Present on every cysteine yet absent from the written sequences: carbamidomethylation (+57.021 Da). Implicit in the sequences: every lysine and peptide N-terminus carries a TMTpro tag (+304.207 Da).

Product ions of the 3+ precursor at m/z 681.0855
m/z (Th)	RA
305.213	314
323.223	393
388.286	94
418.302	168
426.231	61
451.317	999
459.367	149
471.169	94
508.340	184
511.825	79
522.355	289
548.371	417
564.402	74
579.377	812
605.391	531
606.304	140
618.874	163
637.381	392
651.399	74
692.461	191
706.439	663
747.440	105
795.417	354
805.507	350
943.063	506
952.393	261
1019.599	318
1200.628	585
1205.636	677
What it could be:
1. IKGDVDVTGPK: 98%
Modifications: only the fixed ones | Share of listed intensity explained: 44% | Backbone bonds with an ion: 7 of 10 | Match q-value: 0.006 | Taxon: Homo sapiens
Fragment assignments: 305.213 is whole tag, 418.302 is b_1, 451.317 is y_1, 511.825 is b_4(2+), 548.371 is y_2, 605.391 is y_3, 618.874 is b_6(2+), 706.439 is y_4, 747.440 is b_9(2+), 805.507 is y_5, 1019.599 is y_7

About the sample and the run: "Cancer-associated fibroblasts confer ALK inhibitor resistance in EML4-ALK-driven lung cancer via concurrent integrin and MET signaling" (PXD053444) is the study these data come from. Sample source (organism): Homo sapiens. The sample: run type: fraction series; extract: whole proteome (no phospho-enrichment); tmt channels: vehicle (DMSO) or ALK inhibitor (AL1), monoculture or coculture with fibroblasts, 4 replicates each; fraction: 19. Digested with trypsin. Measurements were performed with Q Exactive as the instrument.